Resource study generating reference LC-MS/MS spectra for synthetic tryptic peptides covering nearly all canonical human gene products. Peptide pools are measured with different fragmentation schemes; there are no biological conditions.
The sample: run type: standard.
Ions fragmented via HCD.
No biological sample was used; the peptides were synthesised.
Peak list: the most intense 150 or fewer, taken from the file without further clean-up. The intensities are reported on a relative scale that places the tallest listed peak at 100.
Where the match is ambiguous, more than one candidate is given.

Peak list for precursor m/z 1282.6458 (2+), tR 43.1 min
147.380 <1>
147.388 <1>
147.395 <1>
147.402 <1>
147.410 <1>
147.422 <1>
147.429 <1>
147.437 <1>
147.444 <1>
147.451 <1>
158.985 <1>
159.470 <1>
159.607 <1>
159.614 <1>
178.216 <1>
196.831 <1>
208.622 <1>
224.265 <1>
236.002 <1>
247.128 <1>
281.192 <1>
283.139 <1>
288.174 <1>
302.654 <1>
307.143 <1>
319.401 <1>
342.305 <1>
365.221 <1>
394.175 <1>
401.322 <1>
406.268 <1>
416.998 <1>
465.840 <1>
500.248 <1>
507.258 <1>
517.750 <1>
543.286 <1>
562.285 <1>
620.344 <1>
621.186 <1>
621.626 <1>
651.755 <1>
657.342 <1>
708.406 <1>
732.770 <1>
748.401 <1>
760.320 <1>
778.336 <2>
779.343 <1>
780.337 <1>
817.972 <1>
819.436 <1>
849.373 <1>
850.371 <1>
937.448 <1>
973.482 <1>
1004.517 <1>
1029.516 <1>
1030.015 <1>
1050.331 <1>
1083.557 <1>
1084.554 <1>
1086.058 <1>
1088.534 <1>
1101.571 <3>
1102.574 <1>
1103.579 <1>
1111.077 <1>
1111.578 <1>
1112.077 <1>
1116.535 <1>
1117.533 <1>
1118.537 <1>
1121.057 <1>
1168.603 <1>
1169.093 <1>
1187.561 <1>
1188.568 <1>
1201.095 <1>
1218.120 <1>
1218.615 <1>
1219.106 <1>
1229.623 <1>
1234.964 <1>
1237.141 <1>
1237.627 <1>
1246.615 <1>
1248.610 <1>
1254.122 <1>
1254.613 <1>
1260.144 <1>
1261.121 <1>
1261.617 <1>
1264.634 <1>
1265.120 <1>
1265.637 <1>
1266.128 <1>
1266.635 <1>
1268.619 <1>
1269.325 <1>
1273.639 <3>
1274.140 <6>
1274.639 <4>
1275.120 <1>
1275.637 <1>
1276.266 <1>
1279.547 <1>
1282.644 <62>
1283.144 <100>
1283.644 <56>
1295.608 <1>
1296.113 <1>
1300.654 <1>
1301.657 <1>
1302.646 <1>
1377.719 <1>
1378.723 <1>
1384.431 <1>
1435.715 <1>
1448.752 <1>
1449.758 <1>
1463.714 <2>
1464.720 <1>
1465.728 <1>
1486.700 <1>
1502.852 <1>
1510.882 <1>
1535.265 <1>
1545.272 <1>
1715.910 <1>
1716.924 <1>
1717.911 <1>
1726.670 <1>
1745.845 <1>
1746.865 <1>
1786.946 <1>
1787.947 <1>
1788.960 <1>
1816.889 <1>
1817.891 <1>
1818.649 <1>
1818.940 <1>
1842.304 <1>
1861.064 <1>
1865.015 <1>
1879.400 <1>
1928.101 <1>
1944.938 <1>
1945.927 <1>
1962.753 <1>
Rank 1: EVDRYDAPGIALYPGQAQLLSC(+57.02)K
How sure: secure
PTMs: carbamidomethylation on C22
Precursor neutral mass: 2563.277 Da
Stretches of unproven order: V2-D3, Y5-D6, P8-I10, G15-Q16, C22-K23
Assignments:
| m/z | ion |
|---|---|
| 283.14 | int(PGQ) |
| 307.14 | y2 |
| 394.18 | y3 |
| 500.25 | b4 |
| 507.26 | y4 |
| 620.34 | y5 |
| 748.40 | y6 |
| 760.32 | b6-H2O |
| 778.34 | b6 |
| 779.34 | b6 isotope |
| 819.44 | y7 |
| 849.37 | b7 |
| 850.37 | b7 isotope |
| 1004.52 | y9 |
| 1029.52 | b19^2+ |
| 1030.02 | b19^2+ isotope |
| 1083.56 | y10-H2O |
| 1084.55 | y10-NH3 |
| 1086.06 | b20^2+ |
| 1088.53 | a10 |
| 1101.57 | y10 |
| 1102.57 | y10 isotope |
| 1103.58 | y10 2nd isotope |
| 1111.08 | y20^2+ |
| 1111.58 | y20^2+ isotope |
| 1112.08 | y20^2+ 2nd isotope |
| 1116.54 | b10 |
| 1117.53 | b10 isotope |
| 1118.54 | b10 2nd isotope |
| 1121.06 | b21-NH3^2+ |
| 1187.56 | b11 |
| 1188.57 | b11 isotope |
| 1218.12 | y22^2+ |
| 1218.62 | y22^2+ isotope |
| 1219.11 | y22^2+ 2nd isotope |
| 1246.62 | y11-H2O |
| 1264.63 | y11 |
| 1265.64 | y11 isotope |
| 1266.64 | y11 2nd isotope |
| 1273.64 | precursor-H2O^2+ |
| 1274.14 | precursor-H2O^2+ isotope |
| 1274.64 | precursor-H2O^2+ 2nd isotope |
| 1282.64 | precursor^2+ |
| 1283.14 | precursor^2+ isotope |
| 1283.64 | precursor^2+ 2nd isotope |
| 1300.65 | b12 |
| 1301.66 | b12 isotope |
| 1377.72 | y12 |
| 1378.72 | y12 isotope |
| 1435.72 | a13 |
| 1448.75 | y13 |
| 1449.76 | y13 isotope |
| 1463.71 | b13 |
| 1464.72 | b13 isotope |
| 1465.73 | b13 2nd isotope |
| 1715.91 | y16 |
| 1716.92 | y16 isotope |
| 1745.85 | b16 |
| 1786.95 | y17 |
| 1787.95 | y17 isotope |
| 1788.96 | y17 2nd isotope |
| 1816.89 | b17 |
| 1817.89 | b17 isotope |
| 1944.94 | b18 |
| 1945.93 | b18 isotope |